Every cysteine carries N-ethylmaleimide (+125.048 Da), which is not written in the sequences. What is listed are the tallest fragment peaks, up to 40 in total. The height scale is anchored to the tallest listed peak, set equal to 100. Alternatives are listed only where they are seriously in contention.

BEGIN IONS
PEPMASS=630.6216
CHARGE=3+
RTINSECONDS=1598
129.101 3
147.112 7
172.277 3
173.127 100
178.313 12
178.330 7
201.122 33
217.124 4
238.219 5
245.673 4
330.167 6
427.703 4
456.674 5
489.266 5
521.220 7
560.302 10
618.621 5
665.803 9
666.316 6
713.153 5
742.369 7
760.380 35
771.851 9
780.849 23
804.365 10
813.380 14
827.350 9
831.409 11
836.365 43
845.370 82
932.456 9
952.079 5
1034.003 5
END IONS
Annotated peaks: 129.10 [y1-H2O], 147.11 [y1], 173.13 [a2], 201.12 [b2], 330.17 [b3], 489.27 [y4], 521.22 [b9-H2O²⁺], 560.30 [y5], 665.80 [y12²⁺], 742.37 [y7-H2O], 760.38 [y7], 780.85 [y14²⁺], 831.41 [y8], 836.37 [y15-H2O²⁺], 845.37 [y15²⁺], 932.46 [y9]
Best match: SLETEHNM[Oxidation]TAEAAENVK (99%)
Molecular formula: C76H124N22O32S | Intensity explained: 77% | Bonds covered: 9 of 16

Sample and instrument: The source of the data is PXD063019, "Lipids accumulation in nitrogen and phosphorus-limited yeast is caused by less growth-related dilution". The study's record names Yarrowia lipolytica and Rhodotorula toruloides. Experimental condition: strain: IFO0880; material: cells; method: label-free data-dependent acquisition, Orbitrap Fusion Lumos. The peptides result from digestion with trypsin. The spectra were recorded with HCD fragmentation.